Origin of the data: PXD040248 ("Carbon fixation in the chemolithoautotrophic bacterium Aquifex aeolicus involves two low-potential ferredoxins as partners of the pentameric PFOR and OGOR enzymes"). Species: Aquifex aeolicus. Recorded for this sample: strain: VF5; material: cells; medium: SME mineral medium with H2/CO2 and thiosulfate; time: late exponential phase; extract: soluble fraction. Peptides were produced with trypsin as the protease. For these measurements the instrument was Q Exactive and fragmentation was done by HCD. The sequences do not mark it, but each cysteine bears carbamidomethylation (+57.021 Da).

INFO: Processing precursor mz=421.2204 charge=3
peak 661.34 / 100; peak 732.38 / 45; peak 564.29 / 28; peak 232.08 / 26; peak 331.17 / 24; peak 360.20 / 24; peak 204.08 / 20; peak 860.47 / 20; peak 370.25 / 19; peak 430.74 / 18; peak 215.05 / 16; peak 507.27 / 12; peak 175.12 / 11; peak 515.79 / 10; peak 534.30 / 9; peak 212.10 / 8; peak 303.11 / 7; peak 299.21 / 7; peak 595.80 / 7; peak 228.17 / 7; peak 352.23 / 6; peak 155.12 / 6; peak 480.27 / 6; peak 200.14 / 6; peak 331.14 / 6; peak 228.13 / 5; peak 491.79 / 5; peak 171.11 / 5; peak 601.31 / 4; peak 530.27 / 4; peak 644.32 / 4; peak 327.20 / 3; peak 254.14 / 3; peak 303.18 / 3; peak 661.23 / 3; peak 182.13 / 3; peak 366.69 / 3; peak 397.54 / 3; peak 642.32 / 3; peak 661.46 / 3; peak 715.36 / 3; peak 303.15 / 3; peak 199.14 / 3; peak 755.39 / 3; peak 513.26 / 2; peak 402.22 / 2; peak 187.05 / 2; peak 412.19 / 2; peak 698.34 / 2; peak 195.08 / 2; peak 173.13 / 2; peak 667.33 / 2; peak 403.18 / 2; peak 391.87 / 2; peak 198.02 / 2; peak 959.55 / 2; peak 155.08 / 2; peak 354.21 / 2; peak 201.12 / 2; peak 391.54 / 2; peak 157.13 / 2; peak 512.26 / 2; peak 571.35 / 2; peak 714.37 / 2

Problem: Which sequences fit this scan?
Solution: {"ACAVKAPGFGQR": "secure"}

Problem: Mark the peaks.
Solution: internal PG = 155.08 | internal AV = 171.11 | y(1) = 175.12 | internal KA = 200.14 | a(2) = 204.08 | internal VK = 228.17 | b(2) = 232.08 | y(4)^2 = 254.14 | internal AVK = 299.21 | b(3) = 303.11 | y(2) = 303.18 | internal CAV = 331.14 | y(6)^2 = 331.17 | internal KAPG = 354.21 | y(3) = 360.20 | y(7)^2 = 366.69 | internal AVKA = 370.25 | y(11)^3 = 397.54 | y(8)^2 = 430.74 | y(9)^2 = 480.27 | y(4) = 507.27 | b(5)-H2O = 512.26 | y(10)^2 = 515.79 | b(5) = 530.27 | y(5) = 564.29 | y(11)^2 = 595.80 | b(6) = 601.31 | y(6)-NH3 = 644.32 | y(6) = 661.34 | y(7)-NH3 = 715.36 | y(7) = 732.38 | b(8) = 755.39 | y(8) = 860.47 | y(9) = 959.55